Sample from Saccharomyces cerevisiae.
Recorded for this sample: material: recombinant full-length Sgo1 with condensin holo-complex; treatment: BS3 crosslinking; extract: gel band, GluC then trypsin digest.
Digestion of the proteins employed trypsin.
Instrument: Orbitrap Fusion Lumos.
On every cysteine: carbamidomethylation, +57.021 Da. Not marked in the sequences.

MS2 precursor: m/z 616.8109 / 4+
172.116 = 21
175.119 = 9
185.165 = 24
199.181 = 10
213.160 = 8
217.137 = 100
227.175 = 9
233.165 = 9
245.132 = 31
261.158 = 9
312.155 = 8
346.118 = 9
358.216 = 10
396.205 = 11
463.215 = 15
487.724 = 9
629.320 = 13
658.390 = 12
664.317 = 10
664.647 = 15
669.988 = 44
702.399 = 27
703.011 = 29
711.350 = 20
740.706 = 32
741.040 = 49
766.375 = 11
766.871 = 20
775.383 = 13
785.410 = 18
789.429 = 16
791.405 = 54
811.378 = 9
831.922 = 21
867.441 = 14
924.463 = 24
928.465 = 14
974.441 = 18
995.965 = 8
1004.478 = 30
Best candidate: MILVCNAIQHDLQHPNEYIR (confident, 99%)
Formula: C107H170N32O31S2
Mass error: -0.3 ppm
Bonds covered: 11 of 19
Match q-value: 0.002
Protein match: Coatomer subunit beta (SEC26, P41810)
Protein positions: 100-119
Organism: Saccharomyces cerevisiae
Neutral mass: 2463.214 Da
Assigned peaks:
mz,ion
175.119,y1
791.405,y6
396.205,y6(2+)
928.465,y7
711.350,y11(2+)
775.383,y12(2+)
831.922,y13(2+)
867.441,y14(2+)
924.463,y15(2+)
1004.478,y16(2+)
669.988,y16(3+)
703.011,y17(3+)
740.706,y18(3+)
245.132,b2
358.216,b3
766.375,y12-18(2+)
766.871,y12-17(2+)
995.965,y16-17(2+)
217.137,a2
185.165,internal-LV-28
199.181,internal-IL-28
213.160,internal-LV
227.175,internal-IL
346.118,internal-CNA
741.040,y18(3+) iso1